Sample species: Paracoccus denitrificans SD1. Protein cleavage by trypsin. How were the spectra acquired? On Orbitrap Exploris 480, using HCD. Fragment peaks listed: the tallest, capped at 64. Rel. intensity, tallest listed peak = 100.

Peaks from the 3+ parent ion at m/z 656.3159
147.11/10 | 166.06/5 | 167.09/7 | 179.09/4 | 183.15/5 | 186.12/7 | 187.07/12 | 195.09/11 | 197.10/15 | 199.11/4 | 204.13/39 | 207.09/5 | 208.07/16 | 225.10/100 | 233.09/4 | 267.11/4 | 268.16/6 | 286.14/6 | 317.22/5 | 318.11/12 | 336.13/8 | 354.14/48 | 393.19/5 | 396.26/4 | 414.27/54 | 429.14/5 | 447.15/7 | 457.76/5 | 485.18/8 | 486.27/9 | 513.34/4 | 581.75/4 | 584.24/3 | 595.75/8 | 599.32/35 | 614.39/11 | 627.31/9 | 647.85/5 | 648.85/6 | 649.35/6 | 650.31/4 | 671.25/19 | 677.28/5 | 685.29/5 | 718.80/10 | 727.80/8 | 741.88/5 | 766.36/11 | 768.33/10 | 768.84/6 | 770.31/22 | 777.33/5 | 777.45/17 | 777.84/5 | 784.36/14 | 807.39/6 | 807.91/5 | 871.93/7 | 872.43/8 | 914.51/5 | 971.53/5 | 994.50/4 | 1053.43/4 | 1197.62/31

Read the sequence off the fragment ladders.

Precursor: m/z 656.3159; charge: 3+; neutral mass: 1965.926 Da.

The y series goes from the C-terminus, and its starting value is water plus a proton (19.018):
y1 147.11: +128.09 = K
y2 204.13: +57.02 = G
y3 317.22: +113.09 = L/I
y4 414.27: +97.05 = P
y5 513.34: +99.07 = V
y6 614.39: +101.05 = T
y7 777.45: +163.06 = Y
y8 914.51: +137.06 = H
y9 971.53: +57.02 = G
y11 1197.62: +226.09 = a gap, perhaps E + P
Spacing between the final y ion and MH+: 769.31 = an unassigned stretch

b ions: N-terminus first, starting mass one proton (1.007):
b2 225.10: +224.09 = a gap, perhaps H + S
b3 354.14: +129.04 = E
b4 485.18: +131.04 = M
b(n) 671.25: +186.07 = a gap, perhaps W, or A + D, or E + G
b(n) 770.31: +99.06 = V
b(n) 1053.43: +283.12 = a gap, perhaps P + W

Putting the steps together: <gap 224.09>EM<gap 186.07>V<gap 226.09>GHYTVPLGK. This is not a full sequence. Mass does not tell L from I, so L stands for either.

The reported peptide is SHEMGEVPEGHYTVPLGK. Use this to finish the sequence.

224.09: SH, 224.091 by calculation
186.07: GE, 186.064 by calculation
226.09: PE, 226.095 by calculation
Calculated mass 1965.925 Da; observed 1965.926 Da.

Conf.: very high
Interpreted peaks:
y1: 147.11
internal-GH-CO: 167.09
y2-H2O: 186.12
internal-GE: 187.07
internal-GH: 195.09
a2: 197.10
y2: 204.13
b2-H2O: 207.09
b2: 225.10
internal-HE: 267.11
internal-PLG: 268.16
internal-GEV: 286.14
y3: 317.22
internal-EMG: 318.11
b6++: 336.13
b3: 354.14
y4-H2O: 396.26
y4: 414.27
internal-EMGE: 447.15
y8++: 457.76
b4: 485.18
y9++: 486.27
y5: 513.34
internal-PEGHY: 584.24
b11++: 595.75
y11++: 599.32
y6: 614.39
y17+++: 627.31
y12++: 648.85
y12++ isotope: 649.35
p-H2O+++: 650.31
b6: 671.25
b12++: 677.28
internal-PEGHYT: 685.29
b13-H2O++: 718.80
b13++: 727.80
y14++: 741.88
b14-H2O++: 768.33
b7: 770.31
b14++: 777.33
y7: 777.45
b14++ isotope: 777.84
y16++: 871.93
y16++ isotope: 872.43
y8: 914.51
y9: 971.53
b10: 1053.43
y11: 1197.62